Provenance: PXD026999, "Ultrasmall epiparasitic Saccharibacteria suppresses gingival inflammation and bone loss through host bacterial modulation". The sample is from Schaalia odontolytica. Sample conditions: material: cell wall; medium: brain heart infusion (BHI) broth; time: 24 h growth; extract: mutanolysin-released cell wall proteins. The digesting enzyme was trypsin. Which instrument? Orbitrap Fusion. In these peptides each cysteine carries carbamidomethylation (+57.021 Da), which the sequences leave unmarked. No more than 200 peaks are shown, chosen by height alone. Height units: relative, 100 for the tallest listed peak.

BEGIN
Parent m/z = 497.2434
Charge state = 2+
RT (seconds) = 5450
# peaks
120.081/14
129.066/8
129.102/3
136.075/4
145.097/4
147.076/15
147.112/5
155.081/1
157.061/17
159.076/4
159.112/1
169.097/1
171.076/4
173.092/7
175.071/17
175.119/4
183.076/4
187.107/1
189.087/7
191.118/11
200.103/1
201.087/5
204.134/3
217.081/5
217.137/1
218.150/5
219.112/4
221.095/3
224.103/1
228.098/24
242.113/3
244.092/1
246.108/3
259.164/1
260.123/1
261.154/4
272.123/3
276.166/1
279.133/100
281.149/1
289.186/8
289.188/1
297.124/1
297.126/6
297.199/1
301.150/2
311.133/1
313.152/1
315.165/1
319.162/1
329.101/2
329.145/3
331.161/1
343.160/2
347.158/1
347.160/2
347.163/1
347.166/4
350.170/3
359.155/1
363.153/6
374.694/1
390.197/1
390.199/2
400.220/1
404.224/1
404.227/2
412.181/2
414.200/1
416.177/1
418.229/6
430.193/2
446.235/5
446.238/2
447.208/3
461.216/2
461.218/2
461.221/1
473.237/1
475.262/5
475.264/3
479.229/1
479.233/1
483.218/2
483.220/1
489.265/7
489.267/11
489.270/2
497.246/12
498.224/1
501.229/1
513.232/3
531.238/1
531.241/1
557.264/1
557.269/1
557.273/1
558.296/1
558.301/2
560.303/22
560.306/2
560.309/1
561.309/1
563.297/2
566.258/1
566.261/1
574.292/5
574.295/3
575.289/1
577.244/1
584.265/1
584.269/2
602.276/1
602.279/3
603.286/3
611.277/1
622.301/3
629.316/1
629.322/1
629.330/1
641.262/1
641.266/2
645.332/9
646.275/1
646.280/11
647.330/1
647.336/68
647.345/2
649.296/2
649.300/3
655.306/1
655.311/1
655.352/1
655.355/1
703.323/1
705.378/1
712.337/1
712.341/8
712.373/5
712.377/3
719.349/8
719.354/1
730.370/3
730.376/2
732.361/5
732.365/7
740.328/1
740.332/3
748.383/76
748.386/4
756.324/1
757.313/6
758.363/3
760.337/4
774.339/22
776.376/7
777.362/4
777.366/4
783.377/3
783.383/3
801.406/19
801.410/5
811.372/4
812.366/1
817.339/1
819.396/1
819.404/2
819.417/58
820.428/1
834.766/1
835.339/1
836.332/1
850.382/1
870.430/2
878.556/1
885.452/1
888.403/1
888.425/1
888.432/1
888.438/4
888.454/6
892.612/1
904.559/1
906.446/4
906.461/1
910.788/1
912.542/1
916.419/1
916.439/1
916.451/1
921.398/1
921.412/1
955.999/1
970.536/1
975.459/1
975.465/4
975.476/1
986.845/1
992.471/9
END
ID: SSATSAAEAAK
Match confidence: 90%
Close rivals: none close
Formula: C39H68N12O18
Monoisotopic mass: 992.4775 Da
Precursor error: -5.2 ppm
Explained intensity: 47%
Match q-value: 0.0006
Protein match: ABC transporter substrate-binding protein (APY09_03500, A0A0V8RZI8)
Species: Schaalia odontolytica
Neutral mass: 992.472 Da
Peptide ends: one end was not made by the enzyme
Residues the ladder does not order: none
What each peak is: 147.112 is y1, 218.150 is y2, 289.186 is y3, 418.229 is y4, 489.267 is y5, 560.303 is y6, 647.336 is y7, 748.383 is y8, 374.694 is y8++, 819.417 is y9, 906.446 is y10, 175.071 is b2, 246.108 is b3, 347.160 is b4, 129.102 is y1-H2O, 400.220 is y4-H2O, 629.322 is y7-H2O, 315.165 is y7-H2O++, 730.370 is y8-H2O, 801.410 is y9-H2O, 888.438 is y10-H2O, 157.061 is b2-H2O, 228.098 is b3-H2O, 329.145 is b4-H2O, 416.177 is b5-H2O, 147.076 is a2, 319.162 is a4, 497.246 is precursor++, 145.097 is AT-CO internal, 155.081 is AT-H2O internal, 159.076 is SA internal, 171.076 is TS-H2O internal, 173.092 is AT internal, 183.076 is AE-H2O internal, 189.087 is TS internal, 201.087 is AE internal, 242.113 is SAT-H2O internal, 260.123 is SAT internal, 272.123 is AAE internal, 331.161 is ATSA internal, 343.160 is AAEA internal, 347.158 is SATS internal, 359.155 is SAAE internal, 561.309 is y6 13C, 820.428 is y9 13C